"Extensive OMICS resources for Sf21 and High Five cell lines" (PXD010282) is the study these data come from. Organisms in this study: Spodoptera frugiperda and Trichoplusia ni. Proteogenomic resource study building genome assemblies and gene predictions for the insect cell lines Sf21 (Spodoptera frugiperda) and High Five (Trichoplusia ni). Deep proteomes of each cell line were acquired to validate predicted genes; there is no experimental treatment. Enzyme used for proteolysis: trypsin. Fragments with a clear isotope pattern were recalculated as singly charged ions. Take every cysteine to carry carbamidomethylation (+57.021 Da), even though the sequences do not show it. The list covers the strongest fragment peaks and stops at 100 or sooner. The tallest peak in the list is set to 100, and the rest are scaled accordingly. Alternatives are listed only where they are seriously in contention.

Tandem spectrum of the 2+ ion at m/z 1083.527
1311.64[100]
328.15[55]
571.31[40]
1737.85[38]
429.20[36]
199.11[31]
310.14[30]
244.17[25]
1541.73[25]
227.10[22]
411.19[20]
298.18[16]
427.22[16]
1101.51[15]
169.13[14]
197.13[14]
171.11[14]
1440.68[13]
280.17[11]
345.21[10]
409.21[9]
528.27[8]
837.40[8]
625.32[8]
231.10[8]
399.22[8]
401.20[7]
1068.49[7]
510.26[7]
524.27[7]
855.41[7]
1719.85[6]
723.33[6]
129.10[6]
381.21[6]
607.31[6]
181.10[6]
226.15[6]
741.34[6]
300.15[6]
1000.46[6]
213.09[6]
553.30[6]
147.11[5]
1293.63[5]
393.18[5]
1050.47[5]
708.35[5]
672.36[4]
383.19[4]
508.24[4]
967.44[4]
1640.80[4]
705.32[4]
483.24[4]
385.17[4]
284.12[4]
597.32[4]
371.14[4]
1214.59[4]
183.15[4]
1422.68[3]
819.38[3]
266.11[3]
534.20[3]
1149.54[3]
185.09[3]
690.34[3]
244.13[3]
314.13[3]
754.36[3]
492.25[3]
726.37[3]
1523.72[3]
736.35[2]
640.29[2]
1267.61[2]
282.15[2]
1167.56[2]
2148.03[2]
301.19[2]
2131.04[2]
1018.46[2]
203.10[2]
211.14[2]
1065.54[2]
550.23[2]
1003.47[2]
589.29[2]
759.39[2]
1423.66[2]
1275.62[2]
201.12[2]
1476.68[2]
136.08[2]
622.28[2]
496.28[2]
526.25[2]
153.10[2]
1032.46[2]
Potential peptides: {"TPETPVTEPITN(-nh3)GSSTPETPK": 0.70, "something else": 0.30}
Precursor neutral mass: 2165.039 Da
Labelled peaks:
y1: 147.11
y2: 244.17
y3: 345.21
y5: 571.31
y6: 672.36
y7: 759.39
y10: 1000.46
y11: 1101.51
y12: 1214.59
y13: 1311.64
y14: 1440.68
y15: 1541.73
y16: 1640.80
y17: 1737.85
b2: 199.11
b3: 328.15
b4: 429.20
b5: 526.25
b6: 625.32
b7: 726.37
b8: 855.41
b10: 1065.54
y1-H2O: 129.10
y2-H2O: 226.15
y5-H2O: 553.30
y13-H2O: 1293.63
y14-H2O: 1422.68
y14-NH3: 1423.66
y15-H2O: 1523.72
y17-H2O: 1719.85
b2-H2O: 181.10
b3-H2O: 310.14
b4-H2O: 411.19
b5-H2O: 508.24
b6-H2O: 607.31
b7-H2O: 708.35
b8-H2O: 837.40
b15-H2O: 1476.68
a2: 171.11
a3: 300.15
a4: 401.20
a6: 597.32
internal-PV-CO: 169.13
internal-PI-CO: 183.15
internal-PV: 197.13
internal-VT: 201.12
internal-ET-CO: 203.10
internal-PI: 211.14
internal-ET-H2O: 213.09
internal-PE: 227.10
internal-ET: 231.10
internal-TPV-H2O: 280.17
internal-TPV: 298.18
internal-TPVT: 399.22
internal-PITN(-nh3): 409.21
internal-ETPV: 427.22
internal-PETPV: 524.27